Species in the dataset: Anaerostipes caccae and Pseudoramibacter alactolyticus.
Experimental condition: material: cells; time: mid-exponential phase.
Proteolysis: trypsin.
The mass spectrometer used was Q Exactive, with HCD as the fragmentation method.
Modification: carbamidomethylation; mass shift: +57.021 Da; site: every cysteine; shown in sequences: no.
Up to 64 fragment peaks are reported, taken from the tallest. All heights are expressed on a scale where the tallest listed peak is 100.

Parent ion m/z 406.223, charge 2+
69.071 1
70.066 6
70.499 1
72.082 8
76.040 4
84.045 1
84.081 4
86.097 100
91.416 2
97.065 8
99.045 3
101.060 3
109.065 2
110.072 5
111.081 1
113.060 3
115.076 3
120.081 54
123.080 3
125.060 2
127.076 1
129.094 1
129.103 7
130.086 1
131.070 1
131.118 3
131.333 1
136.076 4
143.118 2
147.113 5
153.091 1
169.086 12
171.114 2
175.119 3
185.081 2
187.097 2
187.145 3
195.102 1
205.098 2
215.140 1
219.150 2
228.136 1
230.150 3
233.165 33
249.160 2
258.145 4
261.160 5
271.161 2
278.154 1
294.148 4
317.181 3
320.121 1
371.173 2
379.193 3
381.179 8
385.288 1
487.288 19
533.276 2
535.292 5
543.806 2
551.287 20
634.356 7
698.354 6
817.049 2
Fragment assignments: {"y1 +K": 147.11, "y2 +M(+15.99)": 294.15, "y3 +S": 381.18, "y5 +GL": 551.29, "y6 +F": 698.35, "b2 +LF": 261.16, "y1-H2O": 129.10, "y1-NH3": 130.09, "y2-CH4SO": 230.15, "y3-CH4SO": 317.18, "y5-CH4SO": 487.29, "y5-H2O": 533.28, "y6-CH4SO": 634.36, "a2": 233.17, "internal-GL-CO": 143.12, "internal-GL": 171.11, "internal-FG": 205.10, "internal-GLS": 258.15, "K-NH3 immonium": 84.08, "L/I immonium": 86.10, "F immonium": 120.08}
Suggested sequence: LFGLSM(+15.99)K
P(correct): 99%
PTMs: oxidation on M6 | Formula: C37H62N8O10S | Share of listed intensity explained: 71% | Backbone bonds with an ion: 5 of 6 | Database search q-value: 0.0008 | From protein: Argininosuccinate synthase (argG, B0MCF7) | Protein's organism: Anaerostipes caccae | Residues whose order the peaks leave open: G3-L4